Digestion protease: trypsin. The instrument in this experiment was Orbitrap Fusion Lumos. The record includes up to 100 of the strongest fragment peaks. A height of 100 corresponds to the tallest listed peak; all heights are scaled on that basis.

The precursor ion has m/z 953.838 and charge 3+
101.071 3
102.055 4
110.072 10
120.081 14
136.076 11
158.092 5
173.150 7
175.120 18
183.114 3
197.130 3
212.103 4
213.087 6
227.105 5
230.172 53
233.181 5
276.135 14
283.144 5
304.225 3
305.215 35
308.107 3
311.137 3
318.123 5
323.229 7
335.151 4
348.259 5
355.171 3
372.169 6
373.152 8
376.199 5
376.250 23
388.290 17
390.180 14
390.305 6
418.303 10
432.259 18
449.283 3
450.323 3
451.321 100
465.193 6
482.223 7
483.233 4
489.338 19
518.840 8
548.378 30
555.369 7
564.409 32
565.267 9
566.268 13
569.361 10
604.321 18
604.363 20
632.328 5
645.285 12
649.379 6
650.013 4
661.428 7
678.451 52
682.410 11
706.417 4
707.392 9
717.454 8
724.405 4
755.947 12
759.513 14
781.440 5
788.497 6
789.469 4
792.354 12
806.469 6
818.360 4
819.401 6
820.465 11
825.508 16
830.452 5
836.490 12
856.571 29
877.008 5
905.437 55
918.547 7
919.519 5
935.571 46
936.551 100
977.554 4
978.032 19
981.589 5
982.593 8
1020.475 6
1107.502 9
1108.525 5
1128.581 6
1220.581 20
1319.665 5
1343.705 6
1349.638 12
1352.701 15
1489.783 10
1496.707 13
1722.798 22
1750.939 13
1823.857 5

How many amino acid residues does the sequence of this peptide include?
18 residues long.

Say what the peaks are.
imm. E 102.055
imm. F 120.081
imm. Y 136.076
y(1)-NH3 158.092
y(1) 175.120
tag ion 305.215
y(2)-NH3 318.123
y(2) 335.151
a(1) 348.259
b(1) 376.250
y(3)-NH3 465.193
y(3) 482.223
b(2) 489.338
b(4)^2 518.840
b(5)^2 569.361
b(3) 604.363
y(4) 645.285
internal-LDK(+304.21) 661.428
b(7)^2 682.410
b(8)^2 755.947
y(5) 792.354
b(9)^2 820.465
b(10)^2 877.008
y(6) 905.437
b(12)^2 978.032
y(7) 1020.475
y(8) 1107.502
y(15)^2 1128.581
y(9) 1220.581
y(10) 1349.638
y(11) 1496.707
y(13) 1722.798
y(14) 1823.857

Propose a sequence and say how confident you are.
(+304.21)-ALDK(+304.21)TPEFELSDIFYFC(+57.02)R [99%]

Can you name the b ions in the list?
b1, b2, b3, b4, b5, b7, b8, b9, b10 and b12.

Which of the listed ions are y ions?
y1, y2, y3, y4, y5, y6, y7, y8, y9, y10, y11, y13, y14 and y15.

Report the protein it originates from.
Glycerol-3-phosphate acyltransferase 4 (Gpat4, Q8K2C8), residues 103 to 120.